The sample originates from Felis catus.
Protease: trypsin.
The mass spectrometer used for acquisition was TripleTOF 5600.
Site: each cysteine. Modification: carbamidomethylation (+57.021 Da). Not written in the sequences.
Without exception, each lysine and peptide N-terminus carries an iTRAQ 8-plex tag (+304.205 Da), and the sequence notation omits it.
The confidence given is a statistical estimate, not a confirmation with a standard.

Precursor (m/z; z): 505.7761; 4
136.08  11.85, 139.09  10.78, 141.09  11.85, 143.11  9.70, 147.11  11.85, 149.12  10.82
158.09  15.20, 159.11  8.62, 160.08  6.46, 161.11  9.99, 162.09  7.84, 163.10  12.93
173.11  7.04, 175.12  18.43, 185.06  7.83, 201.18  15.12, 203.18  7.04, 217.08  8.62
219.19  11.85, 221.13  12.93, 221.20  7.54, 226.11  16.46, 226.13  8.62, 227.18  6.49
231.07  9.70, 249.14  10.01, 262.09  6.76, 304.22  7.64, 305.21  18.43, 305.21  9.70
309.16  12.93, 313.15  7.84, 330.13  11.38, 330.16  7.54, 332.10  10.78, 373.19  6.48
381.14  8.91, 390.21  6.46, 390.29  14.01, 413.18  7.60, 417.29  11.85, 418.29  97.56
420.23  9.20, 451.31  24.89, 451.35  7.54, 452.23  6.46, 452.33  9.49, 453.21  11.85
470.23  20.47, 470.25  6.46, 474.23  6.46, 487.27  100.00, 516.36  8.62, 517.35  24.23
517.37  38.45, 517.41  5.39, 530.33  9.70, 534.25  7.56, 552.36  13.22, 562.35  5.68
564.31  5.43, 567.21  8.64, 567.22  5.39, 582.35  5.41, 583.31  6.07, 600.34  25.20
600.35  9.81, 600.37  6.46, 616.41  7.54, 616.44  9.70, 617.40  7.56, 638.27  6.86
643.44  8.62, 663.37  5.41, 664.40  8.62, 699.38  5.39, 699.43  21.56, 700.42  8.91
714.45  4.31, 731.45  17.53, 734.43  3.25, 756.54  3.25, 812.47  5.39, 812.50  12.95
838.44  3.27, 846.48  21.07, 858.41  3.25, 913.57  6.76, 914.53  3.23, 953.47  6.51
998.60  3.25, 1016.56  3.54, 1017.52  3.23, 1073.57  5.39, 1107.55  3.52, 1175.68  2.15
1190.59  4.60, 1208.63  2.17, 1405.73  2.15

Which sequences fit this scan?
LVVDDTCTLVIPQSR
Confidence in the match: 99%
Alternatives: none

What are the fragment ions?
{"158.09": "y1-17", "175.12": "y1", "313.15": "internal PQS", "373.19": "y3-17", "390.21": "y3", "418.29": "b1", "470.23": "y4-17", "487.27": "y4", "517.37": "b2", "582.35": "y5-18", "583.31": "y5-17", "600.35": "y5", "616.44": "b3", "731.45": "b4", "812.50": "y7", "846.48": "b5", "1073.57": "y9", "1107.55": "b7", "1190.59": "b8-18", "1208.63": "b8"}

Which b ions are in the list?
b1, b2, b3, b4, b5, b7 and b8.

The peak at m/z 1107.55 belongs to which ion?
The signal at m/z 1107.55 is annotated b7: the first 7 residues (LVVDDTC), charge 1+.